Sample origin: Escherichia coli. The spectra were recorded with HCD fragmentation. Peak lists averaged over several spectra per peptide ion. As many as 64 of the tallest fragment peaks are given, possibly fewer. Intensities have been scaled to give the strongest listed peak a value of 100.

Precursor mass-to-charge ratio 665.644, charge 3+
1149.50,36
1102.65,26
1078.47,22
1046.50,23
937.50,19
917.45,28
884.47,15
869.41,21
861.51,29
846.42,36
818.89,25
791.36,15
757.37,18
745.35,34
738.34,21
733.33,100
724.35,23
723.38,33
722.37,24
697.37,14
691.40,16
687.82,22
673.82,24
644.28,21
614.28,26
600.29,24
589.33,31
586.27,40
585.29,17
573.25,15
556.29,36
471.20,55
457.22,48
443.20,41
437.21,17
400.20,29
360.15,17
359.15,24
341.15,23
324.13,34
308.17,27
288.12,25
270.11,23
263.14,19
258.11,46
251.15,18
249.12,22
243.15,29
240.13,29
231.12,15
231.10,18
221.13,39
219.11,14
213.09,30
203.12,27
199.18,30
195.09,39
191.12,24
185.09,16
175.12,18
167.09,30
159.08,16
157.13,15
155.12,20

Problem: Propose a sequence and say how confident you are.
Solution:
1. AGETFGEEKEAIFEGHIM (99%)

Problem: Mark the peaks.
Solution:
258.11 → b3
263.14 → y2
270.11 → int(GET-18)
288.12 → int(GET)
308.17 → int(GHI)
324.13 → int(EGH)
341.15 → b4-18
359.15 → b4
400.20 → y3
437.21 → int(EGHI)
457.22 → y4
471.20 → int(FEGH)
586.27 → y5
733.33 → y6
745.35 → y13(2+)
818.89 → y14(2+)
846.42 → y7
869.41 → y15(2+)
917.45 → y8
1046.50 → y9
1078.47 → b10
1149.50 → b11

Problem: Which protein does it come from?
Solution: Phosphoenolpyruvate-protein phosphotransferase (ptsI, P08839), residues 61 to 78.

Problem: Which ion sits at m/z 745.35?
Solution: At m/z 745.35 the ion is y13(2+), which denotes the last 13 residues (GEEKEAIFEGHIM), charge 2+.

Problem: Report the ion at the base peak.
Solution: At m/z 733.33: y6, corresponding to the last 6 residues (FEGHIM), charge 1+.

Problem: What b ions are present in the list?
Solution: b3, b4, b10 and b11.